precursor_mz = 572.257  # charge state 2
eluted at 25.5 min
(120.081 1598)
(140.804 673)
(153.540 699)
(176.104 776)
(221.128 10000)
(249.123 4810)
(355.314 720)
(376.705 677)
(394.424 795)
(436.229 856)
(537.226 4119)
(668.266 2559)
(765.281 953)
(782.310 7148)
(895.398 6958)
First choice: TFLNMGMC(pam)R
Certainty: 70%
Close rivals: something else - 30%
Precursor neutral mass: 1142.499 Da
Peak identities: 537.23: y4, 668.27: y5, 782.31: y6, 895.40: y7, 249.12: b2, 765.28: y6-NH3, 221.13: a2, 120.08: F immonium

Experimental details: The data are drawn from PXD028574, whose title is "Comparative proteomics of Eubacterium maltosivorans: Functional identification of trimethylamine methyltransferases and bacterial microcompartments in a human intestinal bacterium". The sample was obtained from Eubacterium maltosivorans. Conditions of this sample: material: cells; medium: basal medium with 2.5 g/L peptone and 2.5 g/L yeast extract; time: late exponential phase. Protein cleavage by trypsin. Measured on Orbitrap Exploris 480 (HCD).